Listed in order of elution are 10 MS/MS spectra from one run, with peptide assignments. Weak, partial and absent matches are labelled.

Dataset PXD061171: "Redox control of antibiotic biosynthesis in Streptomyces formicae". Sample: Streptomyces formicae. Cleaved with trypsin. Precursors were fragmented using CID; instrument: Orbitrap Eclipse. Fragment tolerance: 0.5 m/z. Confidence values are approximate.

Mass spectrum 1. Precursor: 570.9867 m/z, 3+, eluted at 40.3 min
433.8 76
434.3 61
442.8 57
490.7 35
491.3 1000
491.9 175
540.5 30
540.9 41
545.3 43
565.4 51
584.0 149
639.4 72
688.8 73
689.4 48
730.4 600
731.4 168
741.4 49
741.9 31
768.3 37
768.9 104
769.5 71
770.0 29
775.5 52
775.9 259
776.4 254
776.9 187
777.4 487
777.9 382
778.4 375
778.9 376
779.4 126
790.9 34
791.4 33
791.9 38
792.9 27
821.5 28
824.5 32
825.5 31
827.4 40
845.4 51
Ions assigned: b3²⁺ at 491.3 | y6 at 730.4 | y6 M+1 at 731.4 | b5²⁺ at 584.0 | b8²⁺ at 768.9 | y8²⁺ at 639.4 | b1 at 434.3 | y7 at 845.4 | y4 at 545.3
Plausible peptides:
#1 [+304.2071]-EK[+304.2071]N[+0.9840]GQPIC[+57.0215]R - secure, 98%

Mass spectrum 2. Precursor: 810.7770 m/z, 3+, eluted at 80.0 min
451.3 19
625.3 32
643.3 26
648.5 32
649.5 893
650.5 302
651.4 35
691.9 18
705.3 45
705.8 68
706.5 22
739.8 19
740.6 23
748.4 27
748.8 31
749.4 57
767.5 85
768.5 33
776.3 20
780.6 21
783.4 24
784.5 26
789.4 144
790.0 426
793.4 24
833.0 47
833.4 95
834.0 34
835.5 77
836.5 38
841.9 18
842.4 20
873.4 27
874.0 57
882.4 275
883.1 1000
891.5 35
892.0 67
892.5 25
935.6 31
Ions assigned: y3 at 649.5 | y3 M+1 at 650.5 | b15-H2O²⁺ at 882.4 | b13-H2O²⁺ at 789.4 | b4 at 767.5 | y5 at 835.5 | b15²⁺ at 891.5 | b4 M+1 at 768.5 | b6 at 935.6 | y1 at 451.3
Plausible peptides:
#1 [+304.2071]-YGELPASSGGWSVSVPTK[+304.2071] - probable, 90%

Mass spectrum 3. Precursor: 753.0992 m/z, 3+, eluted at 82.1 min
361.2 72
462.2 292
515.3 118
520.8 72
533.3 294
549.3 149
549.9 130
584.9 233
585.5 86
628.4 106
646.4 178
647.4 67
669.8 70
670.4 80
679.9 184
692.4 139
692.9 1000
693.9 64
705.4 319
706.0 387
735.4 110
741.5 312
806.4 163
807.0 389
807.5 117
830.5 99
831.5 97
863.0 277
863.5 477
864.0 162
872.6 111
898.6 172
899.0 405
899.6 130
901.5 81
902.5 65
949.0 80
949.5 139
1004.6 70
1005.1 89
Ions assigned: b17²⁺ at 863.5 | b14-H2O²⁺ at 705.4 | y5 at 533.3 | y4 at 462.2 | b11²⁺ at 584.9 | y6 at 646.4 | b18²⁺ at 898.6 | b16²⁺ at 806.4 | b19²⁺ at 949.5 | y5-H2O at 515.3 | b7 at 872.6 | b12²⁺ or y6-H2O at 628.4 | y8 at 830.5 | y9 at 901.5 | y3 at 361.2 | b9²⁺ at 520.8 | b13-H2O²⁺ at 669.8 | b20-H2O²⁺ at 1004.6 | y6 M+1 at 647.4
Plausible peptides:
#1 [+304.2071]-VVVVGGGPAGASTAALLATEGR - probable, 90%

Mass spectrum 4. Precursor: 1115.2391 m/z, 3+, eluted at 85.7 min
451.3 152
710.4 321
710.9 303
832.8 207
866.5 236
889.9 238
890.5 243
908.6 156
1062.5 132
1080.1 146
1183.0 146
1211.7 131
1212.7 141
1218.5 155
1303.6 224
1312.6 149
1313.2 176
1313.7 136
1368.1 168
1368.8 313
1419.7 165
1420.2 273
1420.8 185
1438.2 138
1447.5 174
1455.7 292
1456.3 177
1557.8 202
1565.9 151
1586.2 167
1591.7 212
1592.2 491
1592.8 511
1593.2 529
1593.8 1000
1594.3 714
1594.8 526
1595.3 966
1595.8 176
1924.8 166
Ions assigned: y12²⁺ at 710.4 | y23²⁺ at 1368.8 | y24²⁺ at 1420.2 | y15²⁺ at 889.9 | b5 at 866.5 | b22²⁺ or y22-H2O²⁺ at 1303.6 | y14²⁺ at 832.8 | b23²⁺ at 1368.1 | y6 at 908.6 | b20²⁺ at 1218.5 | y1 at 451.3 | y22²⁺ at 1312.6 | b19²⁺ at 1183.0 | b25-NH3²⁺ or b25-H2O²⁺ at 1438.2 | b8-H2O at 1211.7
Plausible peptides:
#1 [+304.2071]-EATIFYTVYGDDEDRAAAAAGLESAK[+304.2071] via the M+1 peak - probable, 90%

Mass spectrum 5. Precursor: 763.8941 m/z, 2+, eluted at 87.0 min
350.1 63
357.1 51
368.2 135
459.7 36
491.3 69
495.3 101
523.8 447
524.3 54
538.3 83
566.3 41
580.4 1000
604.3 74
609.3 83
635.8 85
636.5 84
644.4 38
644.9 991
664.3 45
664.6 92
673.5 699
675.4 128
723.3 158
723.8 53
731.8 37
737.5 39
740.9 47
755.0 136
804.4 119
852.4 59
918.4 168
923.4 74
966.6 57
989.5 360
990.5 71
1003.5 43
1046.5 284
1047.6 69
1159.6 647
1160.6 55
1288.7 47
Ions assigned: b8 at 1159.6 | b6 at 989.5 | b7 at 1046.5 | b5 at 918.4 | y7 at 723.3 | parent-H2O²⁺ at 755.0 | y3 at 368.2 | b3 at 675.4 | b4 at 804.4 | y5 at 538.3 | y6 at 609.3 | b2 at 604.3 | y9 at 923.4 | b6 M+1 at 990.5 | b7 M+1 at 1047.6 | b1 at 491.3 | y3-H2O at 350.1 | y8 at 852.4 | b8 M+1 at 1160.6 | b9 at 1288.7
Plausible peptides:
#1 [+304.2071]-WIAENAGLEGY - secure, 99%

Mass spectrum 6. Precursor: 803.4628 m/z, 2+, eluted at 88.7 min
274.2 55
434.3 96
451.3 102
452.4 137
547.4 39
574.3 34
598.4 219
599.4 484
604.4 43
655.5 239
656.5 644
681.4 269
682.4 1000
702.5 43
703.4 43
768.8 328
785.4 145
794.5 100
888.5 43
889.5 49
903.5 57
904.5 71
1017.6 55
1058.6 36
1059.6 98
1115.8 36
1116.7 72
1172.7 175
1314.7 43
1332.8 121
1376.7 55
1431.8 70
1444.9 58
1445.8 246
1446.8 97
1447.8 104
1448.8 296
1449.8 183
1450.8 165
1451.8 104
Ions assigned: b1 at 434.3 | b6 at 903.5 | y2 at 274.2 | b10-NH3 at 1314.7 | y8 at 888.5 | b3 at 604.4 | y6 at 702.5 | b2 at 547.4 | b8 at 1115.8 | y10 at 1058.6
Plausible peptides:
#1 [+304.2071]-ELGLGELVSEVR via the M+1 peak - favoured, 80%
#2 something unlisted - outside chance, 20%

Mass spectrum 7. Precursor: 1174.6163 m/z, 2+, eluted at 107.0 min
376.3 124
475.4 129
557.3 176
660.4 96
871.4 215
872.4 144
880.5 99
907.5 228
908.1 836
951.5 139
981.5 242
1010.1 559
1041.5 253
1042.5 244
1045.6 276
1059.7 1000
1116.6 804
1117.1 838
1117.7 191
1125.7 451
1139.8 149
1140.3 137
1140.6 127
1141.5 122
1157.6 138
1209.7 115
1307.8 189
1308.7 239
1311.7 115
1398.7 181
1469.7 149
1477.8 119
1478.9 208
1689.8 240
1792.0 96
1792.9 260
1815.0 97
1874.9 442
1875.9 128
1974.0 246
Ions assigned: none made
Plausible peptides: no reliable match

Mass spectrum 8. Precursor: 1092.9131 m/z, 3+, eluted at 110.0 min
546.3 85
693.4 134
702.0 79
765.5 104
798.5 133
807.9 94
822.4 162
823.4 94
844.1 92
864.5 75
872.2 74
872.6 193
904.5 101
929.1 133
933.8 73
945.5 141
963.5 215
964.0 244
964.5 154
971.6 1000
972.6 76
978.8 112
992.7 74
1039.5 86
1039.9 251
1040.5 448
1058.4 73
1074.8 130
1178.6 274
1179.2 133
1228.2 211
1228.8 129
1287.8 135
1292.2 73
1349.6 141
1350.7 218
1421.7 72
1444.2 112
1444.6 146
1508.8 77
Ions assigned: b22²⁺ at 1178.6 | b17²⁺ at 964.0 | b6 at 963.5 | b23²⁺ at 1228.2 | y8 at 822.4 | b6-H2O at 945.5 | y14 at 1349.6 | b10 at 1287.8 | y7 at 693.4 | b27²⁺ at 1444.2 | b4 at 765.5 | y9-NH3 at 904.5 | y8 M+1 at 823.4 | y6 at 546.3 | b5 at 864.5 | b15²⁺ at 872.2 | b24²⁺ at 1292.2
Plausible peptides:
#1 [+304.2071]-FSPEVVGPAVDVLAGLAGDGQAVEFGVGTGR via the M+1 peak - uncertain, 60%
#2 [+304.2071]-FSPEVVGPAVDVLAGLAGDGQ[+0.9840]AVEFGVGTGR - outside chance, 30%
A deamidated peptide is hard to tell from a heavier isotope of the unmodified one.

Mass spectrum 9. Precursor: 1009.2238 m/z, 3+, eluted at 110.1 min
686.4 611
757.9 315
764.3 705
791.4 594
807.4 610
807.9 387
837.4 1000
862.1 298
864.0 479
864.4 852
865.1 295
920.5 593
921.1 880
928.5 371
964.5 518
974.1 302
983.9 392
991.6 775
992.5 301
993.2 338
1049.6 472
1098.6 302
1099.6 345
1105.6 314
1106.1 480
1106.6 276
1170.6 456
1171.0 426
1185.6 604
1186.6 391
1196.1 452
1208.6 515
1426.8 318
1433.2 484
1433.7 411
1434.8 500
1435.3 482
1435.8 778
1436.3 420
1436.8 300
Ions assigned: b14²⁺ at 864.4 | y6 at 686.4 | b13²⁺ at 807.4 | y11 at 1185.6 | b15²⁺ at 920.5 | b16²⁺ at 964.5 | b19²⁺ at 1106.1 | b18²⁺ at 1049.6 | b20²⁺ at 1170.6 | y11 M+1 at 1186.6 | y8 at 928.5 | b12²⁺ at 757.9 | y10 at 1098.6
Plausible peptides:
#1 [+304.2071]-VTPGSRPSDLAEVLLSGLLEPVDAER via the M+1 peak - probable, 90%

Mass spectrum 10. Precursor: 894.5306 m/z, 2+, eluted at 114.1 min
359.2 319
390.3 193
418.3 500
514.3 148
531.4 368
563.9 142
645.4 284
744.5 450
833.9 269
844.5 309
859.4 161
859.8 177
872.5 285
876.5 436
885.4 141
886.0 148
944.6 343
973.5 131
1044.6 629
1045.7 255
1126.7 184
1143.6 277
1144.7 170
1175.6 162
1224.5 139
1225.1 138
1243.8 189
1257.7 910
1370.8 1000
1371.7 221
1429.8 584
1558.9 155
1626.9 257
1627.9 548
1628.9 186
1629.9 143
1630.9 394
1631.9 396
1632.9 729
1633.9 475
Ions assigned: y13 at 1370.8 | y12 at 1257.7 | y10 at 1044.6 | b11 at 1429.8 | b1 at 418.3 | b4 at 744.5 | b2 at 531.4 | b6 at 944.6 | y3 at 359.2 | y8 at 844.5 | b3 at 645.4 | y11 at 1143.6 | b7 at 1045.7 | y13 M+1 at 1371.7 | a1 at 390.3 | b9 at 1243.8 | b8-H2O at 1126.7 | parent-H2O²⁺ at 885.4 | y9 at 973.5
Plausible peptides:
#1 [+304.2071]-LINVAETVVADALR - secure, 99%